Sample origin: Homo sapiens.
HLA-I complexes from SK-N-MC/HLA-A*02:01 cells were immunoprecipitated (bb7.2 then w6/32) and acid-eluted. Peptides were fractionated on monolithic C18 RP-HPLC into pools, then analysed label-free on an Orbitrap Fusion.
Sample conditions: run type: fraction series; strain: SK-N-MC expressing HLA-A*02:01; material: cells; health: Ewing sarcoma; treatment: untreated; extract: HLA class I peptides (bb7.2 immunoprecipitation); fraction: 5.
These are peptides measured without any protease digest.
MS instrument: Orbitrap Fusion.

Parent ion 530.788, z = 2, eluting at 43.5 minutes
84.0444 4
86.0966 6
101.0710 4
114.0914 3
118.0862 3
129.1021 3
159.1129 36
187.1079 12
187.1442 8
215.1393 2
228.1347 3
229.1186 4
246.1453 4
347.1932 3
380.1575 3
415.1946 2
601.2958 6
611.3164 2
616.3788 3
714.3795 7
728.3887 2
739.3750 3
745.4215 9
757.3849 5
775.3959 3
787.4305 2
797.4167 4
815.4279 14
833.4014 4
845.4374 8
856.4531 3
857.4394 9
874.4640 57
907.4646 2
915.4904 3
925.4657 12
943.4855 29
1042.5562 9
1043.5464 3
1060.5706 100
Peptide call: SVEERITQV [almost certain]
PTMs: none
Chemical formula: C44H77N13O17
Monoisotopic mass: 1059.5560 Da
Share of listed intensity explained: 85%
Backbone bonds with an ion: 7 of 8
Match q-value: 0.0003
Precursor neutral mass: 1059.561 Da
Order taken from the database: S1-V2
What each peak is:
84.0444 4 E-H2O immonium
86.0966 6 L/I immonium
101.0710 4 Q immonium
114.0914 3 unassigned
118.0862 3 y1
129.1021 3 unassigned
159.1129 36 a2
187.1079 12 b2
187.1442 8 int IT-CO
215.1393 2 int IT
228.1347 3 y2-H2O
229.1186 4 y2-NH3
246.1453 4 y2
347.1932 3 y3
380.1575 3 unassigned
415.1946 2 int EER
601.2958 6 b5
611.3164 2 unassigned
616.3788 3 y5
714.3795 7 b6
728.3887 2 y6-NH3
739.3750 3 unassigned
745.4215 9 y6
757.3849 5 unassigned
775.3959 3 unassigned
787.4305 2 a7
797.4167 4 b7-H2O
815.4279 14 b7
833.4014 4 unassigned
845.4374 8 unassigned
856.4531 3 y7-H2O
857.4394 9 y7-NH3
874.4640 57 y7
907.4646 2 unassigned
915.4904 3 a8
925.4657 12 unassigned
943.4855 29 b8
1042.5562 9 unassigned
1043.5464 3 unassigned
1060.5706 100 prec